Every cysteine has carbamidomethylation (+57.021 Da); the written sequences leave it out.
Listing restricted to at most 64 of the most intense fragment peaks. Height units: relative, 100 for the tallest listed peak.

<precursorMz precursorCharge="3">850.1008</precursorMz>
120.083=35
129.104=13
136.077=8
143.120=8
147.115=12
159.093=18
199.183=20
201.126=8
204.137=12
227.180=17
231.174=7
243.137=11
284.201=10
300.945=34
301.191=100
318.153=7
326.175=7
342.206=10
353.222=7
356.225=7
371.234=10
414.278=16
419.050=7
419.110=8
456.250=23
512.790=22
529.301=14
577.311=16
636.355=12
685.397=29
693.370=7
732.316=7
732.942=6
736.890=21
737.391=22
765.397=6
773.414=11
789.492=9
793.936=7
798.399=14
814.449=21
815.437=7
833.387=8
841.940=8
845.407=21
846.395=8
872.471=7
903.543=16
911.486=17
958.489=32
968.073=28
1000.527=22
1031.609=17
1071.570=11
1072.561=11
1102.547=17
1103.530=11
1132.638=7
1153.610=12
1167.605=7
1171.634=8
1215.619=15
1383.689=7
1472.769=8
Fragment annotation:
mz,ion
120.08,F immonium
129.10,y1-H2O
147.12,y1
159.09,W immonium
204.14,y2
284.20,int. GIL
301.19,y3
326.18,int. DLP
414.28,y4
529.30,y5
685.40,y7
732.32,b7
814.45,y8
845.41,b8
958.49,b9
1000.53,y9
1071.57,b10
1383.69,b14-H2O
Match: FFHAN(deam)GGILLGADSFWEGVDLPGK (moderate, 80%) / something unlisted (very low, 20%)
Precursor neutral mass: 2547.281 Da

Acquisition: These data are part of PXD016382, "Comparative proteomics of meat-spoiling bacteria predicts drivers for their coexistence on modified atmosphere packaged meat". The enzyme used for digestion was trypsin. MS instrument: Q Exactive HF-X | fragmentation: HCD.